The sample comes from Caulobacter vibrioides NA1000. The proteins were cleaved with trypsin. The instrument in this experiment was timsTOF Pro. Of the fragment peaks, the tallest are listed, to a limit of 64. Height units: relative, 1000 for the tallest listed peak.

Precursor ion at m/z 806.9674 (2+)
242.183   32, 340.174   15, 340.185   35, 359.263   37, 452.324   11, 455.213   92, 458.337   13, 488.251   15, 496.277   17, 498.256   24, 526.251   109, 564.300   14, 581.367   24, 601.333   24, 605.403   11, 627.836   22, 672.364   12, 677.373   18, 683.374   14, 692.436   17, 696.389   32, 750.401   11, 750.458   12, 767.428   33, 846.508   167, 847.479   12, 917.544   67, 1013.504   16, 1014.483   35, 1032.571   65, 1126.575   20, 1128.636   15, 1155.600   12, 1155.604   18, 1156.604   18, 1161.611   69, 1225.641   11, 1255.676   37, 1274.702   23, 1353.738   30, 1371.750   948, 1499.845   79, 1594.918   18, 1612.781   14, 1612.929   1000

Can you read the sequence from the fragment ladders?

A precursor at m/z 806.9674 with charge 2+ means a neutral mass of 1611.920 Da.

Start at 19.018 (water plus a proton) and follow the y series from the C-terminus:
y? 359.263: +340.245 = a stretch of undetermined residues
y? 458.337: +99.074 = V
y? 605.403: +147.066 = F
y? 692.436: +87.033 = S
y? 846.508: +154.072 = tentatively G + P, order unknown
y? 917.544: +71.036 = A
y? 1032.571: +115.027 = D
y? 1161.611: +129.040 = E
y? 1274.702: +113.091 = L/I
y? 1371.750: +97.048 = P
y? 1499.845: +128.095 = K
How far from the last y ion to MH+? 113.08 = L/I

b-ion series, N-terminus onward, starting at 1.007 (a proton):
b2 242.183: +241.176 = tentatively K + L/I, order unknown
b4 452.324: +210.141 = tentatively L/I + P, order unknown
b5 581.367: +129.043 = E
b6 696.389: +115.022 = D
b7 767.428: +71.039 = A
b? 1155.604: +388.176 = a stretch of undetermined residues

Putting the steps together: LKPLEDA[gap 154.072]SFV[gap 340.245]. This is not a full sequence. Any L could be I.

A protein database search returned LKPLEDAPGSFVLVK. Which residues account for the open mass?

154.072 = PG (calculated 154.074)
340.245 = LVK (calculated 340.247)
Whole peptide: calculated 1611.924 Da, measured 1611.920.

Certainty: secure
Peak annotations: 242.183 [b2]; 340.185 [int. PLE]; 359.263 [y3]; 452.324 [b4]; 455.213 [int. PLED]; 458.337 [y4]; 488.251 [int. PGSFV]; 526.251 [int. PLEDA]; 581.367 [b5]; 601.333 [int. PGSFVL]; 605.403 [y5]; 627.836 [b12²⁺]; 677.373 [y13-H2O²⁺]; 692.436 [y6]; 696.389 [b6]; 750.401 [b7-NH3]; 767.428 [b7]; 846.508 [y8]; 917.544 [y9]; 1032.571 [y10]; 1155.604 [b11]; 1156.604 [b11+i]; 1161.611 [y11]; 1274.702 [y12]; 1353.738 [y13-H2O]; 1371.750 [y13]; 1499.845 [y14]; 1612.929 [p]